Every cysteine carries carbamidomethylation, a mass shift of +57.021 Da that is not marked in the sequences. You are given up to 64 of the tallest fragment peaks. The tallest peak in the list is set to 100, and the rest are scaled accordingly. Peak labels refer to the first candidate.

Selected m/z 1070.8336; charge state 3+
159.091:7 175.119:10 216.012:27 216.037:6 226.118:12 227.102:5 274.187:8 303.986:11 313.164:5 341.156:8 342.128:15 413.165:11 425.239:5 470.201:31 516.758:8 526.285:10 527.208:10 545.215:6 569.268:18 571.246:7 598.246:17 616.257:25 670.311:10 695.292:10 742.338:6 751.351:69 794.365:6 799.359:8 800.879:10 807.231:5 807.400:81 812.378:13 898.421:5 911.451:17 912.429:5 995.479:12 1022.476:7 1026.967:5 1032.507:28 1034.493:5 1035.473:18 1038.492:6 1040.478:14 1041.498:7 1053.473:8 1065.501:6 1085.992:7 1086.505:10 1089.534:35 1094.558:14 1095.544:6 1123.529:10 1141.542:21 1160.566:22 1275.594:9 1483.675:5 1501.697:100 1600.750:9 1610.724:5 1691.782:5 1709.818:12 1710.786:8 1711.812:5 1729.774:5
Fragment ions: y1 = 175.119; y2 = 274.187; y7 = 807.400; y9 = 1032.507; y9 2+ = 516.758; y10 = 1089.534; y11 = 1160.566; y12 = 1275.594; y14 = 1501.697; y14 2+ = 751.351; y15 = 1600.750; y15 2+ = 800.879; y16 = 1729.774; y19 2+ = 1035.473; y20 2+ = 1085.992; b6 = 545.215; b7 = 616.257; b9 = 812.378; b10 = 911.451; b11 = 1040.478; b12 = 1141.542; b16 = 1610.724; b17 = 1709.818; y14-H2O = 1483.675; y14-H2O 2+ = 742.338; y16-H2O = 1711.812; y19-NH3 2+ = 1026.967; b6-H2O = 527.208; b7-H2O = 598.246; b8-H2O = 695.292; b9-H2O = 794.365; b11-H2O = 1022.476; b12-H2O = 1123.529; b17-H2O = 1691.782; int PQ = 226.118; int PE = 227.102; int PED = 342.128; int PEDA = 413.165; int PVVE = 425.239; int PGWE = 470.201; int PVVET = 526.285; int PGWEV = 569.268; immonium W = 159.091
Possible sequences:
1) AAEGSEAPVVETPGWEVPEDAGPQPGSYEVR - confident, 99%
Modifications: none
Intensity explained: 80%
Bond coverage: 16 of 30
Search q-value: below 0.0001
Source protein: Heme-binding protein 2 (HEBP2, E1BFP1)
Location: 11-41
Organism: Bos taurus

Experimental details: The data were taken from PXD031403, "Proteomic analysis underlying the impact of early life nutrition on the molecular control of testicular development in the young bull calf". Species of origin: Bos taurus. Conditions of this sample: material: testes parenchyma. The proteins had been digested by trypsin. Setup: Q Exactive, HCD.